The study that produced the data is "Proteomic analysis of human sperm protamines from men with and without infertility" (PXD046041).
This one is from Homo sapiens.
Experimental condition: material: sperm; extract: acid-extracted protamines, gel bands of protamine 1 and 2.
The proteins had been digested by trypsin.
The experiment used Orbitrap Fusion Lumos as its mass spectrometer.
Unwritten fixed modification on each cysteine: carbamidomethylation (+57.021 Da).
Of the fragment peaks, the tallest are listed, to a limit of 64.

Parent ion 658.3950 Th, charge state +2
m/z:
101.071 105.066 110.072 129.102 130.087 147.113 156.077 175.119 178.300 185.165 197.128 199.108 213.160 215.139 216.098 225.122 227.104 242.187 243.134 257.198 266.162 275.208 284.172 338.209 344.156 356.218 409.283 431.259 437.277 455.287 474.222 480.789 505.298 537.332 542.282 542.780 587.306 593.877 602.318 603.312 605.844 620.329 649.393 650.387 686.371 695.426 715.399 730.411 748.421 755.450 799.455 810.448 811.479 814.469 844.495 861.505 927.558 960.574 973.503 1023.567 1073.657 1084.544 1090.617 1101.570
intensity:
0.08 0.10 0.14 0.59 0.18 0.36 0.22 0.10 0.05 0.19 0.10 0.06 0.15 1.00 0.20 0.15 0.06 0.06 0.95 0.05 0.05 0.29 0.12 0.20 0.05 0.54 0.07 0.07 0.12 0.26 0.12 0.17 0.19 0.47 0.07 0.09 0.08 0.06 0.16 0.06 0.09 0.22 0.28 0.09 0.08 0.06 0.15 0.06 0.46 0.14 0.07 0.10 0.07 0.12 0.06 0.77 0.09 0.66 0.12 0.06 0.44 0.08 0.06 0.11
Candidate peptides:
* EIIVIKDTEKK - 0.99
Chemical formula: C59H106N14O19
Mass error: -0.3 ppm
Share of listed intensity explained: 74%
Bond coverage: 9 of 10
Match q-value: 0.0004
Observed mass: 1314.775 Da
Order not shown by the fragments: T8-E9
Explained peaks: 147.113 is y1, 275.208 is y2, 505.298 is y4, 620.329 is y5, 748.421 is y6, 861.505 is y7, 431.259 is y7++, 960.574 is y8, 480.789 is y8++, 1073.657 is y9, 537.332 is y9++, 593.877 is y10++, 243.134 is b2, 356.218 is b3, 455.287 is b4, 129.102 is y1-H2O, 130.087 is y1-NH3, 257.198 is y2-H2O, 602.318 is y5-H2O, 730.411 is y6-H2O, 225.122 is b2-H2O, 338.209 is b3-H2O, 437.277 is b4-H2O, 1023.567 is b9-H2O, 215.139 is a2, 649.393 is prec-H2O++, 185.165 is internal IV-CO, 213.160 is internal IV, 242.187 is internal IK, 474.222 is internal KDTE